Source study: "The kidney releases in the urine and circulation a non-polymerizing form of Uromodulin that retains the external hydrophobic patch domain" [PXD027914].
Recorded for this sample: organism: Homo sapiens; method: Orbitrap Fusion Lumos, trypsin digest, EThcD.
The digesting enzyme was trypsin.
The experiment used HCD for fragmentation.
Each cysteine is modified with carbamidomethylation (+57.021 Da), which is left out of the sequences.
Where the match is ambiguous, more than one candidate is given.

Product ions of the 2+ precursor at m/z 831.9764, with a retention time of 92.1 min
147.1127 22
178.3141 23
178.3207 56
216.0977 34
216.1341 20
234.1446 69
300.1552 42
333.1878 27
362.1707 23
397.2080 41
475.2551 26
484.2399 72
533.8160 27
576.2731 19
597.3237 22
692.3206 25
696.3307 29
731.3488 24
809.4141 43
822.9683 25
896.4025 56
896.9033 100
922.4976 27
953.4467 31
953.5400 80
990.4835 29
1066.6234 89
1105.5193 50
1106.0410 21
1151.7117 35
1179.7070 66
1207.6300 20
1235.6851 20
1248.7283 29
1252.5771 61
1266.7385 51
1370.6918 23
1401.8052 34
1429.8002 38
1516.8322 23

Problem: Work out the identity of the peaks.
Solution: 147.1127 = y1, 234.1446 = y2, 397.2080 = y3, 484.2399 = y4, 597.3237 = y5, 1235.6851 = y11, 953.5400 = b9, 1066.6234 = b10, 533.8160 = b10++, 1179.7070 = b11, 1266.7385 = b12, 1429.8002 = b13, 1516.8322 = b14, 216.1341 = y2-H2O, 1248.7283 = b12-H2O, 1151.7117 = a11, 1401.8052 = a13, 822.9683 = precursor-H2O++

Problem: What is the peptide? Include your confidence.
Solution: GLTRPELSVLISYSK (high, 99%)

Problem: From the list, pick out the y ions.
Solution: y1, y2, y3, y4, y5 and y11.

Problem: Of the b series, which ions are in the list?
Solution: b9, b10, b11, b12, b13 and b14.

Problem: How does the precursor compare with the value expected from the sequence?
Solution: The mass error is +1.8 ppm, as the calculated m/z is 831.9749.

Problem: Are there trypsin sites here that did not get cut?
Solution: No.